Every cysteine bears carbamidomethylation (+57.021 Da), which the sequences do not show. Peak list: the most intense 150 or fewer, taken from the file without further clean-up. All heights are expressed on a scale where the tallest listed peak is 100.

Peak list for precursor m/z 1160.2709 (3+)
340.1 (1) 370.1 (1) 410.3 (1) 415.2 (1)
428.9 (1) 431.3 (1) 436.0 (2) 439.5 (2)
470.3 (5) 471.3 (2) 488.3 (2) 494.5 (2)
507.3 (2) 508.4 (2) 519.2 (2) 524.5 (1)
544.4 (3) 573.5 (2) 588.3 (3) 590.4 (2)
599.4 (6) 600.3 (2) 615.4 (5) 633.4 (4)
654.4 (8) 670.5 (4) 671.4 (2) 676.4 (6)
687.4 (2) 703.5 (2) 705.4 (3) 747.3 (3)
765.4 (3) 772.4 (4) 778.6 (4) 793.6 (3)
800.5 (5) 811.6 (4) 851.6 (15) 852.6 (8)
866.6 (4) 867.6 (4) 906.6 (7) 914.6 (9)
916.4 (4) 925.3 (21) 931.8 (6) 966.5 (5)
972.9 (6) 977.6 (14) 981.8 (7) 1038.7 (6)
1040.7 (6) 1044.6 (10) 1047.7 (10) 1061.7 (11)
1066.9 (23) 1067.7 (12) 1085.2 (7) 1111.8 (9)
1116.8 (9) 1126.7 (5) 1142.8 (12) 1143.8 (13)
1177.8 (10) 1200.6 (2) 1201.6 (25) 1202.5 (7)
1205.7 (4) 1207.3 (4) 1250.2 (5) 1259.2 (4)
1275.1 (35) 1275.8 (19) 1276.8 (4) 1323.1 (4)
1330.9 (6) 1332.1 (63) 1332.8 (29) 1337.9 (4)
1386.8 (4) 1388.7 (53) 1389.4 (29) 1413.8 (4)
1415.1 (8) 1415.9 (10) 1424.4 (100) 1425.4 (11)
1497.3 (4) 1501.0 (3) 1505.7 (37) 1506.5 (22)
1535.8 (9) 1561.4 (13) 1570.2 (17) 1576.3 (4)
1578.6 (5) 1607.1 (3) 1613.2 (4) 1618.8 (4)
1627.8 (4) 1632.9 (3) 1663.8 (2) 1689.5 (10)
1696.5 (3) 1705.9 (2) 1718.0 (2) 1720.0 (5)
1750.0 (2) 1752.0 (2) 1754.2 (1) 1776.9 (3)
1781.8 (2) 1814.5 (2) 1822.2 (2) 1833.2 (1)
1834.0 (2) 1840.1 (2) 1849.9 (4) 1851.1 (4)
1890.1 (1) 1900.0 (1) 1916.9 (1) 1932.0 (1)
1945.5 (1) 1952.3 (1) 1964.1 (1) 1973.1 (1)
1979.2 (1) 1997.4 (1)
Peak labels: 470.3 = b(4)+; 633.4 = b(5)+; 654.4 = y(12)++; 687.4 = b(6)-NH3+; 800.5 = b(7)-NH3+; 811.6 = y(15)++; 851.6 = y(8)+; 852.6 = y(8)+ isotope; 914.6 = b(8)-NH3+; 925.3 = y(17)++; 966.5 = y(9)+; 977.6 = b(18)-H2O++; 1066.9 = y(20)++; 1116.8 = y(31)-H2O+++; 1142.8 = y(22)-H2O++; 1143.8 = b(21)++; 1177.8 = b(10)+; 1201.6 = y(23)++; 1275.1 = y(24)++; 1332.1 = y(25)++; 1388.7 = y(26)++; 1415.1 = y(27)-H2O++ or y(27)-NH3++; 1505.7 = y(28)++; 1750.0 = y(16)+; 1840.1 = b(17)-H2O+
Leading candidate: INNQYALNFVGLGLIVQNAENVQDGSKDIFGK
Conf.: probable, 90%
Modified residues: none; Formula: C155H244N42O49; Monoisotopic mass: 3477.7892 Da; Share of listed intensity explained: 40%; Cleavages seen: 15 of 31; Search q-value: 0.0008; From protein: Putative lipid kinase NWMN_0695 (NWMN_0695, A6QF35); Residues: 135-166; Species: Staphylococcus aureus; Measured neutral mass: 3477.791 Da; Order not fixed by the main ion series: I1-Q4, G11-L12, G13-I15, N18-E20, V22-Q23, G25-K32

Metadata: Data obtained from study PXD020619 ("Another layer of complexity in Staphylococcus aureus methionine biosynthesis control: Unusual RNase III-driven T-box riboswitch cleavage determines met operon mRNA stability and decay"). Sample species: Staphylococcus aureus subsp. aureus str. Newman. Conditions of this sample: strain: Newman; material: cells; medium: chemically defined medium without methionine; treatment: methionine addition after methionine deprivation; dose: 10 mM methionine. Digestion protease: trypsin. Fragment tolerance: 0.5 m/z.